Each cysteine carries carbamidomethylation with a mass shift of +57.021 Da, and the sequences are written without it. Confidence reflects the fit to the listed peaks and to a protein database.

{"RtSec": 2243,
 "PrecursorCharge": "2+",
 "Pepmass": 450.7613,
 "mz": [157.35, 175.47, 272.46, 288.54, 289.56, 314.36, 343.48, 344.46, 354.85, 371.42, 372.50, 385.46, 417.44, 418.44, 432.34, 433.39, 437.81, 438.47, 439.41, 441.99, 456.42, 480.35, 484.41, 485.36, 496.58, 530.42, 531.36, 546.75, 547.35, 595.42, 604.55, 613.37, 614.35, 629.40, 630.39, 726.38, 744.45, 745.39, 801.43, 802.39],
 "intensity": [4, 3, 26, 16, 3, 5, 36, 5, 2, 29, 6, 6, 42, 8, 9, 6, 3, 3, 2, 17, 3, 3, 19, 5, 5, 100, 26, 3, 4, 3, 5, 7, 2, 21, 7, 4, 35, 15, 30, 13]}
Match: VGDVLELR
Reliability: 0.99
Intensity explained: 80%
Bonds covered: 6 of 7
Species: Chlamydomonas reinhardtii
Measured neutral mass: 899.508 Da
Assignments: y2 (288.54), y3 (417.44), y4 (530.42), y5 (629.40), y6 (744.45), y7 (801.43), b3 (272.46), b4 (371.42), b5 (484.41), b6 (613.37), b6-H2O (595.42), a5 (456.42), precursor-H2O++ (441.99), b4 isotope (372.50), y3 isotope (418.44), b5 isotope (485.36), y4 isotope (531.36), b6 isotope (614.35), y5 isotope (630.39), y6 isotope (745.39), y7 isotope (802.39)

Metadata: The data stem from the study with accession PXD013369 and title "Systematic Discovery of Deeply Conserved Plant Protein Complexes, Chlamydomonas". The sample was obtained from Chlamydomonas reinhardtii. Sample details: run type: fraction series; material: whole cells; fraction: 50. Enzyme: trypsin. Tandem mass spectra were obtained by CID. Fragment m/z values are accurate only to about 0.5.